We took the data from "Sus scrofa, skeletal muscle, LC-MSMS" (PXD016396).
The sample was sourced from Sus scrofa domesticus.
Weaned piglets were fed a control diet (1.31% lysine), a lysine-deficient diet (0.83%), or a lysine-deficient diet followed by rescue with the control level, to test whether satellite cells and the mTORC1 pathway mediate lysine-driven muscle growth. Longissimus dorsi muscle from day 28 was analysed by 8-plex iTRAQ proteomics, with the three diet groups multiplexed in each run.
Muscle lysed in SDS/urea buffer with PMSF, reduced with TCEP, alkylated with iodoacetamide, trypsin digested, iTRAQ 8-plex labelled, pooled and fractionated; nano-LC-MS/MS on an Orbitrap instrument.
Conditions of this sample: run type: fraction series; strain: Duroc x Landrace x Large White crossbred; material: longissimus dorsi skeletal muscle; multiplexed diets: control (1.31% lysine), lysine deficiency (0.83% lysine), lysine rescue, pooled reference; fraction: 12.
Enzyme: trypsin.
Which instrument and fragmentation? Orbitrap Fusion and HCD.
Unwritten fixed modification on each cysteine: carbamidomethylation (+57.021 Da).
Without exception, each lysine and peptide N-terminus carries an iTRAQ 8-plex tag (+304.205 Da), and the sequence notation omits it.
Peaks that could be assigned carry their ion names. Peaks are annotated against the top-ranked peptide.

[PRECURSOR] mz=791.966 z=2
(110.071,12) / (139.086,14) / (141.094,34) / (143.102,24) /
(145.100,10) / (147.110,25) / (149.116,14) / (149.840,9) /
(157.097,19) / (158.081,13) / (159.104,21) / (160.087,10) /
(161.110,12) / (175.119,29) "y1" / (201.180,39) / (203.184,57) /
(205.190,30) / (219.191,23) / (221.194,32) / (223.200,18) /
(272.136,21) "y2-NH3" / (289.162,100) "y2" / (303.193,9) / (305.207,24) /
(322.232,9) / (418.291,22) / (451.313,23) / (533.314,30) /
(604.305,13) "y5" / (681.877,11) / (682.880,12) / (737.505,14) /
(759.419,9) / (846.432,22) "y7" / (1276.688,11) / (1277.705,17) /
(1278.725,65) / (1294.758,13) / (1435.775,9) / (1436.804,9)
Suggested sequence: KLELSDNR (confident)
Mods: only the fixed ones; Chemical formula: C54[13C]14H119N19[15N]2O21; Monoisotopic mass: 1581.9300 Da; Explained intensity: 21%; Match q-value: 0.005; Precursor neutral mass: 1581.917 Da; Order taken from the database: L2-E3, L4-D6